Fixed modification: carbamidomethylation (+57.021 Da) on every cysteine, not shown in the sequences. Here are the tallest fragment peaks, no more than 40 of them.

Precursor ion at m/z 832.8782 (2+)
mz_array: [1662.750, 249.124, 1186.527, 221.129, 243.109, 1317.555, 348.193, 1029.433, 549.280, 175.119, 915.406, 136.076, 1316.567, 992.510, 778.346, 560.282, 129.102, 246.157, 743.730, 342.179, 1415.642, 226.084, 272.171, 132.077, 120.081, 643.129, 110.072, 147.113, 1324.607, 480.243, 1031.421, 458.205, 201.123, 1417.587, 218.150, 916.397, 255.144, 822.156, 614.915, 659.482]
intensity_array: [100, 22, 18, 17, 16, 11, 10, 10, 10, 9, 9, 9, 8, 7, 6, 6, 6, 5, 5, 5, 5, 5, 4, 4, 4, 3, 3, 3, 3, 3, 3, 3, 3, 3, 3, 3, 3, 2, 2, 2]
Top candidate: TFVMGVN(deam)HNDYNPR
Probability: 70%
Other possibilities: something else - 30%
Observed mass: 1663.742 Da
Fragment matches: 110.072 immonium H | 120.081 immonium F | 136.076 immonium Y | 175.119 y1 | 221.129 a2 | 249.124 b2 | 255.144 y2-NH3 | 272.171 y2 | 348.193 b3 | 458.205 y7++ | 549.280 y4 | 778.346 y6 | 915.406 y7 | 1186.527 y10 | 1317.555 y11

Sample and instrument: This one is from Trypanosoma brucei. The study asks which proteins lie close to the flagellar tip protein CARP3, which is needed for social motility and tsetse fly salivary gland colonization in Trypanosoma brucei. Sample details: material: cells; time: bloodstream form. Protein cleavage by trypsin. Note that the instrument was Q Exactive. Peaks come from MaxQuant's processed lists, in which most multiply charged fragments are given as 1+.